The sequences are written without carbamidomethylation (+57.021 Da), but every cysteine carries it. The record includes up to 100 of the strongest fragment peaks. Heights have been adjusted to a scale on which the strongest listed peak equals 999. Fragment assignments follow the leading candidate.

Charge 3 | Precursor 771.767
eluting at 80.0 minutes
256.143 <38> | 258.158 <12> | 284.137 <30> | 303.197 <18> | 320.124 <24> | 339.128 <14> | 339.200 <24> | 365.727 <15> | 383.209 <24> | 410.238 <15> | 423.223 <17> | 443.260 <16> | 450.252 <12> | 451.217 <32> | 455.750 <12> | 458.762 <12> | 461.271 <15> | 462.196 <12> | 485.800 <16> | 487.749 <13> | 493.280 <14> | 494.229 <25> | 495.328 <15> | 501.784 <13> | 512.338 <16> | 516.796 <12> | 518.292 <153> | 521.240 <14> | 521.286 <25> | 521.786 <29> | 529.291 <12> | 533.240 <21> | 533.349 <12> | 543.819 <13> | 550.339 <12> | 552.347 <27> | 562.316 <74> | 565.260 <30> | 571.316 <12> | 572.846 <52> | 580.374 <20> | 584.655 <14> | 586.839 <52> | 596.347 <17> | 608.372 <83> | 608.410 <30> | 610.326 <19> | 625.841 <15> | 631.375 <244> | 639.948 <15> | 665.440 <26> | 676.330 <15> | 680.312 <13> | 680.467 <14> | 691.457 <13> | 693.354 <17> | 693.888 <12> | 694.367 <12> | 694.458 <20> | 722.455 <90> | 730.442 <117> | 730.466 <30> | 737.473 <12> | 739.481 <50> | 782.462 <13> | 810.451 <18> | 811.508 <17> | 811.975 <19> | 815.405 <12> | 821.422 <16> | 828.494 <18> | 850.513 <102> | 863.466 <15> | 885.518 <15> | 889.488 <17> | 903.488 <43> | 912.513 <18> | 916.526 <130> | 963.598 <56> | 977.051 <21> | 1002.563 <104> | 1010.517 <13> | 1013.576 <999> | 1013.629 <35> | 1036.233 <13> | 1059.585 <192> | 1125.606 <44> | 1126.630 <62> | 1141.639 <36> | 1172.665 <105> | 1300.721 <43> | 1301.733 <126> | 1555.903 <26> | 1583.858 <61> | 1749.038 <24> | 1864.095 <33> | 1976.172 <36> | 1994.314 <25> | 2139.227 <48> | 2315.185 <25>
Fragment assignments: 256.14 = internal-PW-CO | 284.14 = internal-PW | 303.20 = y3+ | 320.12 = b3-H2O+ | 339.20 = internal-LQP | 365.73 = y8++ | 383.21 = internal-PWV | 423.22 = a4+ | 443.26 = y5-H2O+ | 450.25 = y9-NH3++ | 451.22 = b4+ | 458.76 = y9++ | 461.27 = y5+ | 501.78 = b9++ | 518.29 = y6+ | 521.29 = b10-H2O++ | 521.79 = b10-NH3++ | 562.32 = y11-H2O++ | 565.26 = b5+ | 571.32 = y11++ | 586.84 = b11++ | 608.37 = internal-PLVGLQ | 631.38 = y7+ | 676.33 = b6-NH3+ | 693.35 = b6+ | 730.44 = y8+ | 889.49 = b16-H2O++ | 903.49 = b8+ | 916.53 = y9+ | 1002.56 = b9+ | 1013.58 = y10+ | 1059.59 = b10+ | 1141.64 = y11+ | 1172.67 = b11+ | 1300.72 = b12+ | 1583.86 = b14+ | 1749.04 = y17+ | 1976.17 = y19+ | 2139.23 = y20+
Plausible peptides: {"SSYINKPLVGLQPWVLGGTVGK": "moderate", "SSYINKPLVGLQPWVIGGTVGK": "very weak"}
The I/L forms fit the peaks equally well.
Neutral mass: 2312.279 Da

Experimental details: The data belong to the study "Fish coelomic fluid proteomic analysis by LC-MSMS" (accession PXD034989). Enzyme used for proteolysis: trypsin. Run on timsTOF Pro.